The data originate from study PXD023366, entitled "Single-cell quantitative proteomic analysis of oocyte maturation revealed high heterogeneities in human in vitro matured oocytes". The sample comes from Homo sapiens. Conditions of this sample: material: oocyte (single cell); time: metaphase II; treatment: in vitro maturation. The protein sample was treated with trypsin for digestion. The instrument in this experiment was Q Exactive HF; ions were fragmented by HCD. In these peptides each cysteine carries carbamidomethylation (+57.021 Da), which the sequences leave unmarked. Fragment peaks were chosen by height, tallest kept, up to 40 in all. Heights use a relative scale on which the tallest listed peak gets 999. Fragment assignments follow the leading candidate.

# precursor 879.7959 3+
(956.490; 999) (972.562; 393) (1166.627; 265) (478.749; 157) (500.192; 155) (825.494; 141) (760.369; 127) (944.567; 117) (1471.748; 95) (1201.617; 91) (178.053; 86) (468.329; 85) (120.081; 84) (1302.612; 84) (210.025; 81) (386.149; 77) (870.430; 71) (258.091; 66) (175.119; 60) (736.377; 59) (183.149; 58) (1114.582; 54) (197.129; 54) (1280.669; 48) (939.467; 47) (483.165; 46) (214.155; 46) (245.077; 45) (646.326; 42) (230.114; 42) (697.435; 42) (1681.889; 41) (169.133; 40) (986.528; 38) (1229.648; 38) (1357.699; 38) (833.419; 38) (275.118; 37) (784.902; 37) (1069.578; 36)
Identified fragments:
175.12: y1 +R
646.33: y6
760.37: y7 +N
956.49: y9 +PV
478.75: y9^2
1069.58: y10 +L
1166.63: y11 +P
1280.67: y12 +N
468.33: b4
697.44: b6 +TQ
825.49: b7 +Q
972.56: b8 +F
1229.65: b10 +PC
1357.70: b11 +Q
1471.75: b12 +N
736.38: b12^2
784.90: b13^2 +P
1681.89: b14 +L
939.47: y9-NH3
120.08: b2-NH3^2
944.57: a8
169.13: int. PV-CO
197.13: int. PV
230.11: int. TQ
258.09: int. PC
386.15: int. PCQ
500.19: int. PCQN
Candidate: RVLVTQQFPCQNPLPVNSGQAQR
Match probability: 0.99
Other contenders: none
Monoisotopic mass: 2636.3605 Da | Explained intensity: 81% | Bonds covered: 12 of 22 | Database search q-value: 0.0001 | From protein: Aurora kinase A (AURKA, O14965) | Precursor neutral mass: 2636.366 Da